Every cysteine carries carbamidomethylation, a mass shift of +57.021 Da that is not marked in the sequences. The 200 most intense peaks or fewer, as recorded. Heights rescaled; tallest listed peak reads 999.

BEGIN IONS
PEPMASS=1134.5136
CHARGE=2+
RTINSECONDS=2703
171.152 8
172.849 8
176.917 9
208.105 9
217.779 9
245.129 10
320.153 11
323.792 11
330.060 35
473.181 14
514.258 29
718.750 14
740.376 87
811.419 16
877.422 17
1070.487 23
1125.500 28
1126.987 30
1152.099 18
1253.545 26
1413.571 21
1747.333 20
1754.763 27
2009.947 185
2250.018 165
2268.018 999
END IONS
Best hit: EEVRVEICSECHPFYTGR
Reliability: highly likely
Modified residues: only the fixed ones
Formula: C96H146N28O32S2
Theoretical neutral mass: 2267.0099 Da
Precursor error: +1.2 ppm
Explained intensity: 78%
Bonds covered: 6 of 17
Neutral mass: 2267.013 Da
Residues the ladder does not order: V3-R4, V5-I7, S9-C11, P13-R18
Annotation: b4 (514.26) | y6 (740.38) | y7 (877.42) | prec-H2O++ (1125.50) | y10 (1253.55) | y11 (1413.57) | y14 (1754.76) | y16 (2009.95) | prec (2268.02)

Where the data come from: Digestion enzyme: trypsin.